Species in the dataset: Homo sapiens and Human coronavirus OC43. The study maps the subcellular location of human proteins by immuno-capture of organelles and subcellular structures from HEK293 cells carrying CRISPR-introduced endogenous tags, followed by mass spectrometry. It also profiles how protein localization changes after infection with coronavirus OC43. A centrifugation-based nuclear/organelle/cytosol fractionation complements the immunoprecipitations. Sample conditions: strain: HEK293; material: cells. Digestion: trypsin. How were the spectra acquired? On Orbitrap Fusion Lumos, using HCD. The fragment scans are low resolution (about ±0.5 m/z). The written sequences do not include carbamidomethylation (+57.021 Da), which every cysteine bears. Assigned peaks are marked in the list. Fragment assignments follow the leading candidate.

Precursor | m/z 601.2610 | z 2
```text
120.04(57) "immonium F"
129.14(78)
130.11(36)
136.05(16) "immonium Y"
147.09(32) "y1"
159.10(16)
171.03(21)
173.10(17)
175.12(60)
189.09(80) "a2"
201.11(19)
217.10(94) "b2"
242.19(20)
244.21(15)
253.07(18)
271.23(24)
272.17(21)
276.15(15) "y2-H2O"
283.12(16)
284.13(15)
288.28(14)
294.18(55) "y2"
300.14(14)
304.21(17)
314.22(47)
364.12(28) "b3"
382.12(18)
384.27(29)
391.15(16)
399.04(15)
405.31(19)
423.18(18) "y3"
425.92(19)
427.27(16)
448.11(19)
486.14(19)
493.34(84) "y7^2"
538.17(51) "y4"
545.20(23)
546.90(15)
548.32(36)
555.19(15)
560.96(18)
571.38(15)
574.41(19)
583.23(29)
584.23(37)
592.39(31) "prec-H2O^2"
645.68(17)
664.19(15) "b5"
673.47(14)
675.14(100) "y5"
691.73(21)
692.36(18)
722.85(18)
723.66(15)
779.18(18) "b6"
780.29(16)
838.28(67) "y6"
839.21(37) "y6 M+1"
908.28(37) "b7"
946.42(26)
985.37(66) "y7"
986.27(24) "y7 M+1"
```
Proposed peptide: SEFYHDEFK (99%)
Mods: none
Elemental formula: C56H72N12O18
Calculated monoisotopic mass: 1200.5088 Da
Precursor error: -1.1 ppm
Intensity explained: 48%
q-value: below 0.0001
Protein: Gigaxonin (GAN, Q9H2C0)